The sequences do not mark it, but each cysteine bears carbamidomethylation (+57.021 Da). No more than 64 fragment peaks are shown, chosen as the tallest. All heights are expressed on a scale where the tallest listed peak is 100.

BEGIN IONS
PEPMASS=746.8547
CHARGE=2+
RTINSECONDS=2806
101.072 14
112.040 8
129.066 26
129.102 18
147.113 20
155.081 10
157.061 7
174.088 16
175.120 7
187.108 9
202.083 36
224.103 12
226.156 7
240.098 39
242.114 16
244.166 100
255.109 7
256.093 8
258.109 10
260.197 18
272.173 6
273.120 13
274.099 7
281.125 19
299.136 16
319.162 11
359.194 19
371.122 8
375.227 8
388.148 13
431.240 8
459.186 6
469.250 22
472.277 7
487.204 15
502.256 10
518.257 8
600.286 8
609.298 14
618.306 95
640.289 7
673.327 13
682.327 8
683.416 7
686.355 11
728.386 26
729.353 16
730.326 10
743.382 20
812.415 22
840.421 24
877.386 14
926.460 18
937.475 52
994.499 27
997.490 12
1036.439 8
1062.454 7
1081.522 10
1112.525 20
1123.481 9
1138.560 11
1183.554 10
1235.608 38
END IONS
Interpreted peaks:
y14^2: 618.306
y10: 937.475
b2-H2O: 240.098
y14: 1235.608
internal GSG: 202.083
y11: 994.499
y9: 840.421
y1: 147.113
y8: 743.382
y1-H2O: 129.102
internal PGSG: 299.136
internal PGS: 242.114
imm(Q): 101.072
y14-H2O^2: 609.298
y15-H2O^2: 673.327
internal PGS-H2O: 224.103
y7: 686.355
y3: 319.162
y13: 1138.560
y12: 1081.522
b2: 258.109
y15^2: 682.327
y5: 518.257
Best hit: [Acetyl]-SQPGSGPPGPAAQGDK (99%)
Mods: acetylation on the N-terminus
Theoretical neutral mass: 1491.6954 Da
Precursor mass error: -0.4 ppm
From protein: Calpastatin (CAST, A0A8V0YLN2)
Residues: 2-17
Precursor neutral mass: 1491.695 Da
Order taken from the database: P10-A11, A12-Q13, G14-D15

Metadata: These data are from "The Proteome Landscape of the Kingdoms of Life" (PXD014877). Sample details: organism: Gallus gallus; fraction: high-pH fraction 7. Cleavage enzyme: trypsin. Spectra were acquired by HCD fragmentation; the instrument was Q Exactive.